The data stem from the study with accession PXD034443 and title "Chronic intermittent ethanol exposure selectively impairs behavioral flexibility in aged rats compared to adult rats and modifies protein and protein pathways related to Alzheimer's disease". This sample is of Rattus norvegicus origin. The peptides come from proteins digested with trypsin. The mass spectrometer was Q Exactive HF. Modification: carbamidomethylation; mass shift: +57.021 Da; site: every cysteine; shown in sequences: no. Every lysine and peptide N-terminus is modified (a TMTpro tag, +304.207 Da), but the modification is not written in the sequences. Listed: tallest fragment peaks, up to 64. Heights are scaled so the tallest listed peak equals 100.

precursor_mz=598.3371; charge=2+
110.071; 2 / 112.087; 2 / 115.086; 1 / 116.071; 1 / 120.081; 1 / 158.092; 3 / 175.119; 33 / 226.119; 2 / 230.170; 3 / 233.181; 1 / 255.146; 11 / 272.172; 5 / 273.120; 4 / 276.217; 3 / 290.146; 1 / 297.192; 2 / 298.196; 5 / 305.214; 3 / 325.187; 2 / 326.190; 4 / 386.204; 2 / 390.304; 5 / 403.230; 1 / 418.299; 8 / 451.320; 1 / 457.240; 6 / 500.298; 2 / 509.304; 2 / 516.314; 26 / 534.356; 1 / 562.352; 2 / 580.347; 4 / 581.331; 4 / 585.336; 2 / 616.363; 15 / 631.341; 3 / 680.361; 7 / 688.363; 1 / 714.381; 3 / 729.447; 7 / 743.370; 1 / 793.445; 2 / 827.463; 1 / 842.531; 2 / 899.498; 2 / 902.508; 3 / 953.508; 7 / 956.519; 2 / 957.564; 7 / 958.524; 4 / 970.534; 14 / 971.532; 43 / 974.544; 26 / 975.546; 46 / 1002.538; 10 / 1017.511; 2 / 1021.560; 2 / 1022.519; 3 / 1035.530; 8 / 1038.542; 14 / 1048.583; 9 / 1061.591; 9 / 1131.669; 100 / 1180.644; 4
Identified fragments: 112.087 immonium R-NH3 | 158.092 y1-NH3 | 175.119 y1 | 273.120 y2-NH3 | 290.146 y2 | 305.214 tag ion | 386.204 y3-NH3 | 390.304 a1 | 403.230 y3 | 418.299 b1 | 516.314 y4 | 616.363 b3-CH4SO | 631.341 y5 | 680.361 b3 | 714.381 y6-CH4SO | 729.447 b4-CH4SO | 793.445 b4 | 842.531 b5-CH4SO | 957.564 b6-CH4SO | 1021.560 b6
Putative IDs:
1. LM[+15.9949]DLLDR, 99%
Precursor error: -0.5 ppm | Backbone bonds with an ion: 6 of 6 | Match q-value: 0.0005 | Protein match: Rap1 GTPase-GDP dissociation stimulator 1 (Rap1gds1, A0A0G2K1D2) | Location: 362-368 | Observed mass: 1194.660 Da